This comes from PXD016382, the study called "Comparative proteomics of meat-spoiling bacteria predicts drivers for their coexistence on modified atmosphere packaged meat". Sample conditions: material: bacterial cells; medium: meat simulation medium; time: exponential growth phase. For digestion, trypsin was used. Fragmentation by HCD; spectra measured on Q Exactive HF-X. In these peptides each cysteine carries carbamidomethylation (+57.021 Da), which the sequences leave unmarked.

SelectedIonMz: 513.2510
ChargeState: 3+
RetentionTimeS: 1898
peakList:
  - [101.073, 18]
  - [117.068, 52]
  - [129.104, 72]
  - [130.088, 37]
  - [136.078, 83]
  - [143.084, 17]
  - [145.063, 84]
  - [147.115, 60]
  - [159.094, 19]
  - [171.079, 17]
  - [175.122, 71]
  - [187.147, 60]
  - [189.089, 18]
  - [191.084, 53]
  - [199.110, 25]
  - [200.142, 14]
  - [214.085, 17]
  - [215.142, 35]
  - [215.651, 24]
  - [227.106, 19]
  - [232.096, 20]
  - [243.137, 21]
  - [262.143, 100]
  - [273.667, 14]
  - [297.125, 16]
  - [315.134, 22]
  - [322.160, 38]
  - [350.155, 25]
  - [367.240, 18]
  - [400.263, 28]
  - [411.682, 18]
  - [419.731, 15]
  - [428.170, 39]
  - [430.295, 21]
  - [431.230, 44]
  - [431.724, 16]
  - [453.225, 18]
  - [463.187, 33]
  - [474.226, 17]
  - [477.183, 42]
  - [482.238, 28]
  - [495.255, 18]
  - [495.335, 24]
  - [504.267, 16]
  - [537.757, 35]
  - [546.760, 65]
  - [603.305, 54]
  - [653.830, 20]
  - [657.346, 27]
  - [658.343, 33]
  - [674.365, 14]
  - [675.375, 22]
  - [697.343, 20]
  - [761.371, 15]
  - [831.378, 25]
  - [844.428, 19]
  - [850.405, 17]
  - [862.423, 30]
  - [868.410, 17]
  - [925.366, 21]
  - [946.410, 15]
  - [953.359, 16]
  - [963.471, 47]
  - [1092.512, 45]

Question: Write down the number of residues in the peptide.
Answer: The peptide is 14 residues long.

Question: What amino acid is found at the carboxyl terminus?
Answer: Lysine, K.

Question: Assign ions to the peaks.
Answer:
- 147.115: y(1)
- 262.143: y(2)
- 189.089: y(3) 2+
- 474.226: y(4)
- 761.371: y(6)
- 862.423: y(7)
- 963.471: y(8)
- 482.238: y(8) 2+
- 1092.512: y(9)
- 546.760: y(9) 2+
- 603.305: y(10) 2+
- 653.830: y(11) 2+
- 697.343: y(12) 2+
- 145.063: b(2)
- 232.096: b(3)
- 129.104: y(1)-H2O
- 130.088: y(1)-NH3
- 537.757: y(9)-H2O 2+
- 214.085: b(3)-H2O
- 315.134: b(4)-H2O
- 117.068: a(2)

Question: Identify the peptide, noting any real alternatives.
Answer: SGSTIETTMRPDDK
ID confidence: almost certain

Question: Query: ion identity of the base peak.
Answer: The peak at m/z 262.143 belongs to y(2), i.e. the last 2 residues (DK), charge 1+.

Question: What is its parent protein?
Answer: Elongation factor P (efp, A0A1D2LCJ3, Brochothrix thermosphacta), residues 46 to 59.

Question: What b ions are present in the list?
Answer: b2 and b3.

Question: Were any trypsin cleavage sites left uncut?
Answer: The peptide contains none.